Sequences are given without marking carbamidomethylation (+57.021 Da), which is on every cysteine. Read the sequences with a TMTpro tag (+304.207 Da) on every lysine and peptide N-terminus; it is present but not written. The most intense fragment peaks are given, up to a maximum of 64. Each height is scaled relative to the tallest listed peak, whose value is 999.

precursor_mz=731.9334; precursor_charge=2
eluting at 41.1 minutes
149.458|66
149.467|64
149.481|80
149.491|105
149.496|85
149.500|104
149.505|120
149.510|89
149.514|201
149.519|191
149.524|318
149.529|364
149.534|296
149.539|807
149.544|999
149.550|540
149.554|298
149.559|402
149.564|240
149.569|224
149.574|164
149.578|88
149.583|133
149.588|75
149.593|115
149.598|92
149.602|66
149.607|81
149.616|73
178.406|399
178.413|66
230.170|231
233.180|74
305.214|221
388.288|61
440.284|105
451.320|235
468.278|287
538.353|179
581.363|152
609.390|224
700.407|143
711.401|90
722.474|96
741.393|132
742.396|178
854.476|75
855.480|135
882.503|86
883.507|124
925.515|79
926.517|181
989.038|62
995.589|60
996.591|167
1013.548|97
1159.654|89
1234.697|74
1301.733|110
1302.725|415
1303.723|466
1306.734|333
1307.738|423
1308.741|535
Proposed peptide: YLCIASK
Estimated confidence: 0.90
Modifications: only the fixed ones
Formula: C54[13C]14H113N11[15N]4O17S
Intensity explained: 15%
Backbone bonds with an ion: 6 of 6
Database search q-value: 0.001
Neutral mass: 1461.852 Da
Residues whose order the peaks leave open: none
Annotation: whole tag 305.214; a1 440.284; y1 451.320; b1 468.278; y2 538.353; b2 581.363; y3 609.390; y4 722.474; b3 741.393; b4 854.476; y5 882.503; b5 925.515; y6 995.589

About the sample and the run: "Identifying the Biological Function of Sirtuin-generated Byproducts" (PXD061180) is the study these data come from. Origin (species): Homo sapiens. Sample details: strain: HCT116; material: cell lysate; extract: soluble fraction after 48-58 °C heat gradient; multiplexed treatments: water control, O-acetyl-ADP-ribose, ADP-ribose, nicotinamide, NAD, AMP (1 mM each). Digested with trypsin. MS instrument: Orbitrap Fusion Lumos | fragmentation: HCD.